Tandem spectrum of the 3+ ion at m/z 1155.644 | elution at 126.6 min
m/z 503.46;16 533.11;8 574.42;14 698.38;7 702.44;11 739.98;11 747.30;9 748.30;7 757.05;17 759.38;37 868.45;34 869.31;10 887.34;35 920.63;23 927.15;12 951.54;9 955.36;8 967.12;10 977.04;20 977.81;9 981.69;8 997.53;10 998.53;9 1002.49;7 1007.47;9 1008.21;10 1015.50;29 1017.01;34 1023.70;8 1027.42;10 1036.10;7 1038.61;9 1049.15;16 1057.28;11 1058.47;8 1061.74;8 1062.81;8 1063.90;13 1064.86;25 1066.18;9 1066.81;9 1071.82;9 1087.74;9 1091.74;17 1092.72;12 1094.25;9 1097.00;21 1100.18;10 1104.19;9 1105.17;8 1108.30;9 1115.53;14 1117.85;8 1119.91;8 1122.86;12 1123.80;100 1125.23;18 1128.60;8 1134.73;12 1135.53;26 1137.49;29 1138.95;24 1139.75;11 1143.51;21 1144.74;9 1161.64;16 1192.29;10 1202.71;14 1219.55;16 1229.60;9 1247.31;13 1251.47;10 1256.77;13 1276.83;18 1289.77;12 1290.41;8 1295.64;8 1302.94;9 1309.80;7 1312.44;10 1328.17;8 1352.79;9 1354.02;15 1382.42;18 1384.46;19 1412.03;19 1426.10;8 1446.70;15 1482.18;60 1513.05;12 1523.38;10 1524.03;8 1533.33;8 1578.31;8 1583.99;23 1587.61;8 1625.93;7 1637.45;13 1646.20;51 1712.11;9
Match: [TMT6plex]-LIAGNK[Acetyl]PVSFLTAQQLQQLQQQGQATQVR [confident]
Mods: a TMT 6/10/11-plex tag on the N-terminus and acetylation on K6 | Chemical formula: C149[13C]4H255N44[15N]O46 | Theoretical neutral mass: 3463.9102 Da | Protein match: Nuclear factor related to kappa-B-binding protein (NFRKB, Q6P4R8) | Residues: 1232-1260 | Residues whose order the peaks leave open: L1-N5, P7-V8, S9-L11, T12-A13, L16-Q18, T26-V28
Labelled peaks: y4 at 503.46; b8++ at 533.11; y5 at 574.42; b5 at 698.38; y6 at 702.44; b12++ or y13++ at 757.05; y7 at 759.38; b6 at 868.45; b6 M+1 at 869.31; y8 at 887.34; b15++ at 920.63; y17++ or b16++ at 977.04; y9-H2O at 997.53; y9 at 1015.50; y18++ at 1027.42; y10 at 1143.51; b19++ at 1161.64; y11 at 1256.77; b21++ at 1289.77; b22++ at 1354.02; b23++ at 1382.42; y24++ or y12 at 1384.46; b25++ at 1482.18; b12 or y13 at 1513.05; b13 at 1583.99; y14 at 1625.93; b28++ at 1646.20; b14 at 1712.11

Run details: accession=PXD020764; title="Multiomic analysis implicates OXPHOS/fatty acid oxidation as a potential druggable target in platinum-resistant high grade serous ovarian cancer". The sample was taken from Homo sapiens. Experimental condition: material: cells; health: high grade serous ovarian cancer; extract: acetyl-lysine peptide enrichment (acetylome); multiplexed conditions: cell line pairs (platinum-sensitive and resistant), carboplatin 8 h, 24 h or vehicle, plus bridge channel. For digestion, trypsin was used. Fragmentation by CID; spectra measured on Orbitrap Fusion. MS2 resolution: low (0.5 m/z tolerance).